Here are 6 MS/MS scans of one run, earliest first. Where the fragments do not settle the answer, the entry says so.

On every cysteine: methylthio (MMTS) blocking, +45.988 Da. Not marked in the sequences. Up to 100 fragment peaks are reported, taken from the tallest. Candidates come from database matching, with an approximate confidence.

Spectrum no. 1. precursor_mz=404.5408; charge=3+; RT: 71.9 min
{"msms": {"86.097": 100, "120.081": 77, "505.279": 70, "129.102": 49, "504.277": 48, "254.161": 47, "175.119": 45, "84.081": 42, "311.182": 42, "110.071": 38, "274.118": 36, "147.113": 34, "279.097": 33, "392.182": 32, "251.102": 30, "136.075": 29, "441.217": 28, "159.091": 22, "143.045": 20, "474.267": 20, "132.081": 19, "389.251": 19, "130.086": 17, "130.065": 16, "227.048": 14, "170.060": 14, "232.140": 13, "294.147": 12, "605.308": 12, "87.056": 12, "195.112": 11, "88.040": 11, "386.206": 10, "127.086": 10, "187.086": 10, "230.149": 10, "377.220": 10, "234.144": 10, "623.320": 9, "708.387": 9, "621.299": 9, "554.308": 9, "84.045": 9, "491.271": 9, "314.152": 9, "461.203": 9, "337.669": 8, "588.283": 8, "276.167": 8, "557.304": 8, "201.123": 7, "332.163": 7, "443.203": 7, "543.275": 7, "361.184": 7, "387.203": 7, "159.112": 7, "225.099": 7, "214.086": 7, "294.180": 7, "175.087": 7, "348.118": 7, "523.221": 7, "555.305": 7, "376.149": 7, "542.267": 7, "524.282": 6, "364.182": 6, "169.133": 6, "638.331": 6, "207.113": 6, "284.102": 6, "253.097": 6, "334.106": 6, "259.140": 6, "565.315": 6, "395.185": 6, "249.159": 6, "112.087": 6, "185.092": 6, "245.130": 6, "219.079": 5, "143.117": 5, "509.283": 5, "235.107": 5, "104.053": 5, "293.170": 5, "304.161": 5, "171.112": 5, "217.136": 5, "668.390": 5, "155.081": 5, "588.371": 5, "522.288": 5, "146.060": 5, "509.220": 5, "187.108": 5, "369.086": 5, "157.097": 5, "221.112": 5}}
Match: RPGPTNFFM(ox)K at M+1 - firm, 99%
Monoisotopic mass: 1209.5965 Da; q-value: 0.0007; Measured neutral mass: 1210.601 Da (M+1 peak); Stretches of unproven order: R1-P2, P4-T5
Labelled peaks:
120.08  immonium F
129.10  y1-H2O
254.16  b2
84.08  immonium K-NH3
311.18  b3
147.11  y1
441.22  y3
130.09  y1-NH3
294.15  y2
605.31  b6-H2O
87.06  immonium N
230.15  y2-CH4SO
377.22  y3-CH4SO
623.32  b6
491.27  b5-H2O
588.28  y4
524.28  y4-CH4SO
638.33  y5-CH4SO
112.09  immonium R-NH3
509.28  b5
104.05  immonium M
293.17  b3-H2O
221.11  y3++

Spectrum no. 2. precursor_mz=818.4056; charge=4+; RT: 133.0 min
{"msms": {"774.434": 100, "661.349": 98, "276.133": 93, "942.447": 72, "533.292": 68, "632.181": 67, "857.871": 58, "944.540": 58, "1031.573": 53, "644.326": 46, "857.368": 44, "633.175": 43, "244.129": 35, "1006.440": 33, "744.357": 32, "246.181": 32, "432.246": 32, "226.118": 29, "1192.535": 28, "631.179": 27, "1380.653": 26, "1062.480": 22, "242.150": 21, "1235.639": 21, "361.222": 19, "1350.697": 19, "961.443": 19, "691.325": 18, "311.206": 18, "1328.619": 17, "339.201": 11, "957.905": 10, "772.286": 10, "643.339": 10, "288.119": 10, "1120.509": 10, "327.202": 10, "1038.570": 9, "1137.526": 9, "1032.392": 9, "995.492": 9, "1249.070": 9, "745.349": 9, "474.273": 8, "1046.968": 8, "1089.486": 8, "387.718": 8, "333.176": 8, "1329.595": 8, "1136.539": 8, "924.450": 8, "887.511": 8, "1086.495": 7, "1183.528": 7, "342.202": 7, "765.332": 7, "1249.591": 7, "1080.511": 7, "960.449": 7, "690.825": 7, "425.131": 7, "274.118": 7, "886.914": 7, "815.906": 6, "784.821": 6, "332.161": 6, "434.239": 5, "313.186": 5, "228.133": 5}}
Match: AATLYCLSHGHKPYAIM(ox)NGFSGLIQTGEVK at M+2 - tentative, 50%; or AATLYCLSHGHKPYAIM(ox)N(deam)GFSGLIQTGEVK at M+1 - tentative, 40%
A deamidated peptide is hard to tell from a heavier isotope of the unmodified one.
Measured neutral mass: 3269.593 Da (M+2 peak)
Labelled peaks (first sequence):
774.43  y7
661.35  y6
533.29  y5
944.54  y9
1031.57  y10
644.33  y6-NH3
244.13  b3
1006.44  b9
246.18  y2
432.25  y4
226.12  b3-H2O
242.15  internal-IQ
1328.62  b12
339.20  b4-H2O
643.34  y6-H2O
288.12  internal-TGE
387.72  y7++
887.51  y8
960.45  b17++
332.16  internal-PYA

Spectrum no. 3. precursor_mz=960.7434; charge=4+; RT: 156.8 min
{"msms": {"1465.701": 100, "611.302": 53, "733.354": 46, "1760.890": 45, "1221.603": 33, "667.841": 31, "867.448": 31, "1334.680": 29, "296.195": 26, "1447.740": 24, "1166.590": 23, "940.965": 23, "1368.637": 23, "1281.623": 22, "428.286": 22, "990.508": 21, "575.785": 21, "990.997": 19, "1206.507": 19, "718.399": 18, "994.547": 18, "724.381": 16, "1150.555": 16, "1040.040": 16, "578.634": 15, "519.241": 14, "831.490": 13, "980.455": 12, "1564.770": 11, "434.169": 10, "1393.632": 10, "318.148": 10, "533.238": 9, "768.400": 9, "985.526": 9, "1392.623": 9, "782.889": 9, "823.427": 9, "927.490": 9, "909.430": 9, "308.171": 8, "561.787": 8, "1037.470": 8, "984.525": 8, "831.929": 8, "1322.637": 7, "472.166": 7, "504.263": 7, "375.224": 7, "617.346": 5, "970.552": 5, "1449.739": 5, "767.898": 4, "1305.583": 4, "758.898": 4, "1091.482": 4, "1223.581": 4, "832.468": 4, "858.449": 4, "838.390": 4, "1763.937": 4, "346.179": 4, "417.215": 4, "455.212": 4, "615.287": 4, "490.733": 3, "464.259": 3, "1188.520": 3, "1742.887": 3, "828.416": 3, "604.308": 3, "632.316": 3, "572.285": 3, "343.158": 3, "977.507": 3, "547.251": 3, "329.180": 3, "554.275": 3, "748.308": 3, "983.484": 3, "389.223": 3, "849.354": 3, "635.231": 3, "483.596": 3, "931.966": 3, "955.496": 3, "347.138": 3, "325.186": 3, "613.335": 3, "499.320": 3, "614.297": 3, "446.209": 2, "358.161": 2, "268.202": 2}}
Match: AHVYTHEAAGLAILSQAM(ox)VVPVVPSN(deam)GDYLTLEDIK at M+1 - good, 90%
Monoisotopic mass: 3837.9499 Da; Measured neutral mass: 3838.944 Da (M+1 peak); Stretches of unproven order: A1-V3, Y4-T5, H6-E7, P21-V22, G27-D28, D34-K36
Labelled peaks:
1465.70  y13
611.30  b12++
733.35  y13++
1760.89  y16
1221.60  b12
667.84  b13++
867.45  b17++
1334.68  b13
296.20  internal-VVP
1166.59  y10
940.97  b18++
1368.64  y12
1281.62  y11
990.51  b19++
575.79  b11++
718.40  y6
994.55  y8
724.38  b14++
1150.56  b11
1040.04  b20++
578.63  b17+++
519.24  b10++
831.49  y7
980.46  b9
1564.77  y14
434.17  internal-SQAM(ox)
318.15  internal-AM(ox)V
768.40  b15++ isotope
782.89  y14++
823.43  b16-NH3++
909.43  b8
308.17  b3
1037.47  b10
831.93  b16++
472.17  internal-PSN(deam)GD
504.26  y4
375.22  y3
617.35  y5
767.90  b15++
758.90  b15-H2O++
858.45  b17-H2O++
838.39  b7
346.18  internal-M(ox)VV
417.22  internal-AM(ox)VV
455.21  b8++
490.73  b9++
1742.89  y16-H2O
632.32  y11-H2O++
572.29  b5
977.51  y8-NH3
329.18  internal-LSQ
554.28  b5-H2O
635.23  internal-PSN(deam)GDY
931.97  b18-H2O++
347.14  internal-QAM(ox)
446.21  b8-H2O++
358.16  internal-LED

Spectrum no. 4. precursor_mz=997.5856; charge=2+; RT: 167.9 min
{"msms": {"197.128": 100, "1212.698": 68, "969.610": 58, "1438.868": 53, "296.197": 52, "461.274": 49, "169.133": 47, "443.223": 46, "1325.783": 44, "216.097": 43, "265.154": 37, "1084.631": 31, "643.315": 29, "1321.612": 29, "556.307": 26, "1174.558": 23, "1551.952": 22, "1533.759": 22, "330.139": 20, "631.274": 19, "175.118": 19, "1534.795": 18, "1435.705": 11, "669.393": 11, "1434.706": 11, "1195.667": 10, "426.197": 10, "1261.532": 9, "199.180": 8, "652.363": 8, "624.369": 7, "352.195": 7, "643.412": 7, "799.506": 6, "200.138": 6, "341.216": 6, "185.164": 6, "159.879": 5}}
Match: NTNLILIQN(deam)GLGVLELLR - firm, 99%
Monoisotopic mass: 1993.1572 Da; Error: -0.3 ppm; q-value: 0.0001; Measured neutral mass: 1993.157 Da; Stretches of unproven order: N1-T2, G10-L11, G12-V13, L14-L17
Labelled peaks:
1212.70  y11
969.61  y9
1438.87  y13
443.22  b4
1325.78  y12
216.10  b2
1084.63  y10
556.31  b5
1551.95  y14
330.14  b3
175.12  y1
669.39  b6
1195.67  b11
426.20  b4-NH3
652.36  b6-NH3
643.41  y5
799.51  y7
341.22  internal-NLI

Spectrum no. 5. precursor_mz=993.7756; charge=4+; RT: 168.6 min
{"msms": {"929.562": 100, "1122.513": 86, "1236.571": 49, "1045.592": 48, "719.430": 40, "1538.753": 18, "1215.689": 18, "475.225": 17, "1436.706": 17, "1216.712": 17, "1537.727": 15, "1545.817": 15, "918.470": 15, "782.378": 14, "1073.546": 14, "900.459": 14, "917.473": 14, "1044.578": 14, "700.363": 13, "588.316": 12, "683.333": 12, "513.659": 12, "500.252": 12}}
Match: VAPLPSNNSLHLPLPIDVVLDEVTSLNPQDVQNEHR at M+2 - tentative, 55%
Measured neutral mass: 3971.073 Da (M+2 peak)
Labelled peaks:
1122.51  y9
1236.57  y10
1045.59  b20++
1436.71  y12
1537.73  y13
1545.82  y27++
782.38  y6
683.33  y5

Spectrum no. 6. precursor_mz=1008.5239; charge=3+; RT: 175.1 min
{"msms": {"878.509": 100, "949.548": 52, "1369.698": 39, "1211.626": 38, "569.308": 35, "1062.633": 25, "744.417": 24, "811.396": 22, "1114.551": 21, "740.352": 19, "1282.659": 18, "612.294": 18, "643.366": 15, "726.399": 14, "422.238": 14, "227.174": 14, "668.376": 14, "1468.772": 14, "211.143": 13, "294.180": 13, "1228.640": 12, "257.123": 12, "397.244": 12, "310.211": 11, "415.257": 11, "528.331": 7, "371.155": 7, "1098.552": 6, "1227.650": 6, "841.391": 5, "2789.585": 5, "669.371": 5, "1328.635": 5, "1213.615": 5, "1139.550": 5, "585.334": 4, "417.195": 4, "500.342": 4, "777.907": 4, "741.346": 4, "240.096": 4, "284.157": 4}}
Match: LLSTLDTPSADIQQAVSACIAPLVFQFK at M+1 - good, 95%
Monoisotopic mass: 3021.5555 Da; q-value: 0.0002; Measured neutral mass: 3022.550 Da (M+1 peak); Stretches of unproven order: S3-T4, P8-D11, Q13-A15, P22-L23, F27-K28
Labelled peaks:
878.51  y7
949.55  y8
1369.70  y12
1211.63  y10
569.31  y4
1062.63  y9
744.42  b7
1114.55  b11
1282.66  y11
612.29  internal-PSADIQ
643.37  b6
726.40  b7-H2O
422.24  y3
227.17  b2
668.38  y5
1468.77  y13
211.14  internal-PL
294.18  y2
257.12  internal-QQ
397.24  b4-H2O
310.21  internal-PLV
415.26  b4
528.33  b5
371.16  internal-PSAD
1227.65  b12
585.33  internal-PLVFQ
417.20  internal-STLD
500.34  a5

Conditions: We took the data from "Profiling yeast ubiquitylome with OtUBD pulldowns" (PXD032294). Species sampled: Saccharomyces cerevisiae. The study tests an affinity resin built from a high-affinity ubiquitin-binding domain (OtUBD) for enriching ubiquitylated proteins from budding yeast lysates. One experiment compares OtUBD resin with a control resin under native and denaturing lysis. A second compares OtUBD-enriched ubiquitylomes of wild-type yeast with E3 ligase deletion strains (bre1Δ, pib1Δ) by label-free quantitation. Sample conditions: material: whole cell lysate, affinity pulldown eluate; medium: YPD; time: mid-exponential phase. Proteins were subjected to digestion with trypsin. The peptides were measured on Q Exactive.